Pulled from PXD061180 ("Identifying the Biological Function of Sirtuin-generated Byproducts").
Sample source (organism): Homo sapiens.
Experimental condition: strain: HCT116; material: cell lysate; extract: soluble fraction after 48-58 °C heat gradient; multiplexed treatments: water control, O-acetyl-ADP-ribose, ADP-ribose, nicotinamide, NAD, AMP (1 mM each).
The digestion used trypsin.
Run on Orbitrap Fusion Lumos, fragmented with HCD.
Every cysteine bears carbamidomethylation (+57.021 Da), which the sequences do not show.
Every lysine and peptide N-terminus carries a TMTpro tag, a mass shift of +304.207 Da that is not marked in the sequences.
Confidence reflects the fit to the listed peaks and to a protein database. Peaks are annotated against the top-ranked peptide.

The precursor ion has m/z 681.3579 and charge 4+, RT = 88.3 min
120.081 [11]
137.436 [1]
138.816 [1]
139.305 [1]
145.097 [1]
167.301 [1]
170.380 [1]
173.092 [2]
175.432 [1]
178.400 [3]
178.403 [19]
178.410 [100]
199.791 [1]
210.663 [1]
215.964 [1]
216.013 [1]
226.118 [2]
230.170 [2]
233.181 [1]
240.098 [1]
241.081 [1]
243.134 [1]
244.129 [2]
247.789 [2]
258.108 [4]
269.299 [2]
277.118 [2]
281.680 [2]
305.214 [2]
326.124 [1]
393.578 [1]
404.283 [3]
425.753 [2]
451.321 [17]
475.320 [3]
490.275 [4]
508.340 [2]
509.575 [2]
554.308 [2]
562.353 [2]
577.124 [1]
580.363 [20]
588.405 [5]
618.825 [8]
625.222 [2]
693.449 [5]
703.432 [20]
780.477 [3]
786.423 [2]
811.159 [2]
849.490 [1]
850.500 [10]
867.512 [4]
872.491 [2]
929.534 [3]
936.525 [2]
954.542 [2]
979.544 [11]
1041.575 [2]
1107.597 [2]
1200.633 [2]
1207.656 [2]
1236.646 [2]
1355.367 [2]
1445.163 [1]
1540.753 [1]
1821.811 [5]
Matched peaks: {"120.081": "immonium F", "226.118": "int(ATA-H2O)", "244.129": "int(ATA)", "281.680": "y2-H2O++", "305.214": "intact tag", "404.283": "b1", "451.321": "y1", "475.320": "b2", "562.353": "y2-H2O", "580.363": "y2", "588.405": "b3", "693.449": "y3", "703.432": "b4", "780.477": "y4", "850.500": "b5", "867.512": "y5", "936.525": "y6-H2O", "954.542": "y6", "979.544": "b6", "1041.575": "y7", "1107.597": "b7", "1236.646": "b8"}
Candidates:
1) VALDFEQEMATAASSSSLEK [0.99]
Modifications: only the fixed ones; Elemental formula: C105[13C]14H194N24[15N]4O41S; Monoisotopic mass: 2721.4028 Da; Precursor mass error: -0.1 ppm; Explained intensity: 39%; Termini: one end was not made by the enzyme; Stretches of unproven order: M9-A13